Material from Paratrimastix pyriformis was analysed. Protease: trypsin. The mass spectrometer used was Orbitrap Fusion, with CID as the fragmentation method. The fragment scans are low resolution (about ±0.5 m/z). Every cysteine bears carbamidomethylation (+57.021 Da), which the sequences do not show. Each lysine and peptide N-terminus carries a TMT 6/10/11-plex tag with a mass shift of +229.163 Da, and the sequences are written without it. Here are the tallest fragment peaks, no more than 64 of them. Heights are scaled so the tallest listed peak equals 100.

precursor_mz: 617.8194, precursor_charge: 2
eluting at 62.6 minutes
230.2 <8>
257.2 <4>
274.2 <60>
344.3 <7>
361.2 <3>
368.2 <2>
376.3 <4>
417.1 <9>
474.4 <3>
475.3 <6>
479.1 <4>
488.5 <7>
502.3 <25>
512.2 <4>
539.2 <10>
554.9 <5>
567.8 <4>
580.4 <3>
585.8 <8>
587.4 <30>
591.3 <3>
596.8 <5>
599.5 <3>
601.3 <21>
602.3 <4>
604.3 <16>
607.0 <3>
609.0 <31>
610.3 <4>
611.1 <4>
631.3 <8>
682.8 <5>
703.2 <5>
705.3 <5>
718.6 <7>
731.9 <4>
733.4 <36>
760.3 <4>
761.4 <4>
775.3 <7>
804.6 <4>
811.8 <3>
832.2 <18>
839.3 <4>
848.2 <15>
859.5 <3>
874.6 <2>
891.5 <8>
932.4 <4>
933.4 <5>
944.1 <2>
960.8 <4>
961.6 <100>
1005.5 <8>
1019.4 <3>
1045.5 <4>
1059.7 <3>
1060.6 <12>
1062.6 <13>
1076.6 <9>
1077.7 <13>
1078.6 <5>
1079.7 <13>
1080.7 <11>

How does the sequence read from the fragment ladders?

The precursor's neutral mass is 1233.624 Da, given m/z 617.8194 and charge 2+.

y series, read from the C-terminus, beginning at water plus a proton (19.018):
y2 274.2: +255.2 = a gap, perhaps R + V
y4 502.3: +228.1 = a gap, perhaps D + L/I, or E + V, or M + P, or N + N
y5 631.3: +129.0 = E
y7 891.5: +260.2 = a gap, perhaps E + M, or F + L/I, or L/I + M(+15.99), or P + Y
From the end of the y ladder to the whole peptide (MH+): 343.1 = N with the terminal +229.16

b series, N-terminal end first, starting from the mass of a proton (1.007):
b1 344.3: +343.3 = N with the terminal +229.16
b2 475.3: +131.0 = M
b3 604.3: +129.0 = E
b4 733.4: +129.1 = E
b6 961.6: +228.2 = a gap, perhaps D + L/I, or E + V, or M + P, or N + N
b7 1060.6: +99.0 = V
Remaining mass between the last b ion and MH+ - H2O: 156.0 = R

Result: NMEE{228.2}VR, incomplete where a mass is shown.

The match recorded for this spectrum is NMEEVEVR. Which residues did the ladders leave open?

228.2 = VE (calculated 228.111)
Calculated mass 1233.623 Da; observed 1233.624 Da.

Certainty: confident, 99%
Ion assignments: 961.6: b6, 274.2: y2, 733.4: b4, 609.0: parent-H2O++, 587.4: b3-NH3, 502.3: y4, 604.3: b3, 1060.6: b7, 631.3: y5, 891.5: y7, 344.3: b1, 475.3: b2, 257.2: y2-NH3